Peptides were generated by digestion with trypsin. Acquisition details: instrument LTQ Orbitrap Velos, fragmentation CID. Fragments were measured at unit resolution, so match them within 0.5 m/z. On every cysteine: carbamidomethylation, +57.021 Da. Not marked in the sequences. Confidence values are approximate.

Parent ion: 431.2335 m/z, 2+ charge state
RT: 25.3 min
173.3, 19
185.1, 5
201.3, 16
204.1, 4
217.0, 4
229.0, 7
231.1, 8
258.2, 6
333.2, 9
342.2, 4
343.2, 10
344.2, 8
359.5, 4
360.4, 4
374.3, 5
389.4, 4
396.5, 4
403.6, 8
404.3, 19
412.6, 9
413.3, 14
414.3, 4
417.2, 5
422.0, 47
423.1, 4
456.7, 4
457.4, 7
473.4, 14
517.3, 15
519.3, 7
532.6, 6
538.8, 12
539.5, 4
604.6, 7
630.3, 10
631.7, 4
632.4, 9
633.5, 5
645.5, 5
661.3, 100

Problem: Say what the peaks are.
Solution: 661.3 = y6 | 422.0 = parent-H2O 2+ | 173.3 = a2 | 201.3 = b2 | 473.4 = y4 | 258.2 = b3 | 359.5 = y3 | 389.4 = b4

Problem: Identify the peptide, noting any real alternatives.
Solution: SLGMNAIR (fairly confident)

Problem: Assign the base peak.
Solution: The peak at m/z 661.3 is y6: the last 6 residues (GMNAIR), charge 1+.

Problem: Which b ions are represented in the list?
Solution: b2, b3 and b4.